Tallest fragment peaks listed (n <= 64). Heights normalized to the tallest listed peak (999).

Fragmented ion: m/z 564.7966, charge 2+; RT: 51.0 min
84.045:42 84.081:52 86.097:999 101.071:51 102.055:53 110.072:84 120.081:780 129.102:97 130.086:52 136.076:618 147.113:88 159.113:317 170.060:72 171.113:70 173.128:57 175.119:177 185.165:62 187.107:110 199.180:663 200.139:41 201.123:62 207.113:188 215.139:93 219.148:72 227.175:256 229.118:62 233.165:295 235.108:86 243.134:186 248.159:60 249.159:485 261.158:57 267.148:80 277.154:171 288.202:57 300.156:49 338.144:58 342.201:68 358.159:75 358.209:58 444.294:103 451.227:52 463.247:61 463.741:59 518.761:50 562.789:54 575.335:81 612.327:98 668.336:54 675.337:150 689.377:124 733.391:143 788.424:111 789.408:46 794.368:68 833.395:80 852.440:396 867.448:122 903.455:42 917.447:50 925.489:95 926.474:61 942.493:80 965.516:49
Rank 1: SVEAFTSFIK
Assignment confidence: low
Other possibilities: nothing close
Matched peaks:
84.045 42 imm. E-H2O
84.081 52 imm. K-NH3
86.097 999 imm. L/I
101.071 51 ?
102.055 53 imm. E
110.072 84 ?
120.081 780 imm. F
129.102 97 y1-H2O
130.086 52 y1-NH3
136.076 618 ?
147.113 88 y1
159.113 317 a2
170.060 72 ?
171.113 70 ?
173.128 57 ?
175.119 177 ?
185.165 62 ?
187.107 110 b2
199.180 663 ?
200.139 41 ?
201.123 62 ?
207.113 188 ?
215.139 93 ?
219.148 72 ?
227.175 256 ?
229.118 62 ?
233.165 295 ?
235.108 86 ?
243.134 186 ?
248.159 60 ?
249.159 485 ?
261.158 57 ?
267.148 80 ?
277.154 171 ?
288.202 57 ?
300.156 49 int(VEA)
338.144 58 ?
342.201 68 ?
358.159 75 ?
358.209 58 ?
444.294 103 ?
451.227 52 ?
463.247 61 ?
463.741 59 ?
518.761 50 ?
562.789 54 ?
575.335 81 ?
612.327 98 ?
668.336 54 ?
675.337 150 ?
689.377 124 ?
733.391 143 ?
788.424 111 ?
789.408 46 ?
794.368 68 ?
833.395 80 ?
852.440 396 ?
867.448 122 ?
903.455 42 ?
917.447 50 ?
925.489 95 ?
926.474 61 ?
942.493 80 y8
965.516 49 ?

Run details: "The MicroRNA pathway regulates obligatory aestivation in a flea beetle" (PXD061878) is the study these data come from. Sample origin: Psylliodes chrysocephalus. The study asks whether the microRNA pathway regulates obligatory summer dormancy (aestivation) in the cabbage stem flea beetle. Female adults fed dsRNA against Dicer-1 and Drosha, or control dsRNA against GFP, were sampled before aestivation (5 days) and during aestivation (15 days), with controls also at 30 days. Whole-body proteomes were compared by label-free quantification. The proteins had been digested by trypsin. The instrument in this experiment was Q Exactive; ions were fragmented by HCD.